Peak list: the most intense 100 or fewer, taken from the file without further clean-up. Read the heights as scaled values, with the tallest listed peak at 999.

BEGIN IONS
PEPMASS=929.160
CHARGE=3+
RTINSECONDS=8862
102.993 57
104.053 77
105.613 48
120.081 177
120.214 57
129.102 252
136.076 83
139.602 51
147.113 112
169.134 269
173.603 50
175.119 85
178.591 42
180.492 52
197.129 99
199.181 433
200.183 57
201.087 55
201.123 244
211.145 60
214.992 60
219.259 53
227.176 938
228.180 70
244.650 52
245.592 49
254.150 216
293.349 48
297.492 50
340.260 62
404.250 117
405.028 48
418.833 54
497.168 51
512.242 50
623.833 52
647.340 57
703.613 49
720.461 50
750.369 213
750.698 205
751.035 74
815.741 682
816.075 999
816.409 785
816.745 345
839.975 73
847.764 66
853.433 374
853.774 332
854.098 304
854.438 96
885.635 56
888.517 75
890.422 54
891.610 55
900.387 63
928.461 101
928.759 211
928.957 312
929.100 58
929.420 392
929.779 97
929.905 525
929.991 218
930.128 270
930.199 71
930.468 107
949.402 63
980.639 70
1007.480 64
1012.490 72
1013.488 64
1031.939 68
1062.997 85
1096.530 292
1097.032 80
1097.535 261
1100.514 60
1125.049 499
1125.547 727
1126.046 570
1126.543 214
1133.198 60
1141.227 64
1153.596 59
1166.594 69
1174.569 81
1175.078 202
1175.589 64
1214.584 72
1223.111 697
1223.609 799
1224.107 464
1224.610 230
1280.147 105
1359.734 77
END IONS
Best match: LILPVGPAGGNQMLEQYDKLQDGSIK at M+1, 0.90
Modified residues: none | Chemical formula: C123H202N32O39S | Monoisotopic mass: 2783.4528 Da | Intensity explained: 66% | Bond coverage: 11 of 25 | Source protein: Protein-L-isoaspartate(D-aspartate) O-methyltransferase (PCMT1, P22061) | Precursor neutral mass: 2784.458 Da (M+1 peak) | Order not fixed by the main ion series: P7-A8, G9-Q16, Y17-D18, K19-L20, Q21-D22, G23-I25
Peak labels: immonium M at 104.053; y(1)-H2O at 129.102; immonium Y at 136.076; y(1) at 147.113; internal PV-CO at 169.134; internal PV at 197.129; a(2) at 199.181; a(2) isotope at 200.183; internal SI at 201.123; internal LP at 211.145; b(2) at 227.176; b(2) isotope at 228.180; internal PVG at 254.150; b(3) at 340.260; y(4) at 404.250; y(6) at 647.340; y(23)+++ at 815.741; y(23)+++ isotope at 816.075; y(23)+++ 2nd isotope at 816.409; y(23)+++ 3rd isotope at 816.745; y(24)+++ at 853.433; y(24)+++ isotope at 853.774; y(8) at 888.517; y(18)++ at 1012.490; y(20)++ at 1096.530; y(20)++ isotope at 1097.032; y(21)++ at 1125.049; y(21)++ isotope at 1125.547; y(21)++ 2nd isotope at 1126.046; y(21)++ 3rd isotope at 1126.543; y(10) at 1166.594; y(22)++ at 1174.569; y(22)++ isotope at 1175.078; y(22)++ 2nd isotope at 1175.589; y(23)-NH3++ at 1214.584; y(23)++ at 1223.111; y(23)++ isotope at 1223.609; y(23)++ 2nd isotope at 1224.107; y(23)++ 3rd isotope at 1224.610

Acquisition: The biological source of the sample is Homo sapiens. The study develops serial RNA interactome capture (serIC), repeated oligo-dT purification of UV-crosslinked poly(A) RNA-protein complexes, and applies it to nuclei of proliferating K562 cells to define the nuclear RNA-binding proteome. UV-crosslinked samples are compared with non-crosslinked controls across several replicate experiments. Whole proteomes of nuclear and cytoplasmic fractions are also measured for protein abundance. Recorded for this sample: strain: K562; material: nuclear fraction; extract: total protein; method: nanoLC-MS/MS Q Exactive Plus, data-dependent. Peptides were produced with trypsin as the protease. Fragmentation | HCD.